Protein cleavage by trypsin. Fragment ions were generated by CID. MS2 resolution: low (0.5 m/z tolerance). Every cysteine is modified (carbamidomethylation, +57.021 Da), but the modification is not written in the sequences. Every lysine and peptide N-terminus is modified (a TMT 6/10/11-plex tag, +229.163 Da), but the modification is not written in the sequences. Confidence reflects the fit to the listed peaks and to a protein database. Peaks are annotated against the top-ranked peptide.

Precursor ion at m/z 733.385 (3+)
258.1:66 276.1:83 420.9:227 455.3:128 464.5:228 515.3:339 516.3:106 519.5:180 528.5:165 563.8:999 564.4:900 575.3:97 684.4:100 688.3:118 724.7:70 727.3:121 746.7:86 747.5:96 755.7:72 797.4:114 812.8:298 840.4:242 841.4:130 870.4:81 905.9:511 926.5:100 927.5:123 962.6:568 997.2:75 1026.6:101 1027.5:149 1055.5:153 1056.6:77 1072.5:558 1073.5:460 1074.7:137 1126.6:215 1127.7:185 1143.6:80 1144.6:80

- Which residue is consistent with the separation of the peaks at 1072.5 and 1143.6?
  Difference 71.1, in line with alanine (A) (residue mass 71.0).

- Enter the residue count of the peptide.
  Length: 19 residues.

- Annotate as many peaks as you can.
  y2 = 276.1, y5 = 575.3, y6 = 688.3, y10 = 1072.5, y11 = 1143.6, b3 = 515.3, b5 = 727.3, b6 = 840.4, b6^2 = 420.9, b7 = 927.5, b8 = 1055.5, b9 = 1126.6, b9^2 = 563.8, b13^2 = 755.7, b14^2 = 812.8, b16^2 = 905.9, b18^2 = 1026.6, a8 = 1027.5, y8-H2O or b15^2 = 870.4, b3 isotope = 516.3, b6 isotope = 841.4, b8 isotope = 1056.6, y10 isotope = 1073.5, b9 isotope = 1127.7

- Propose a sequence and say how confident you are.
  GDIPDLSQAPSSLLDALEQ (very strong, 99%)

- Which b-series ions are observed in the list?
  b3, b5, b6, b7, b8, b9, b13, b14, b16 and b18.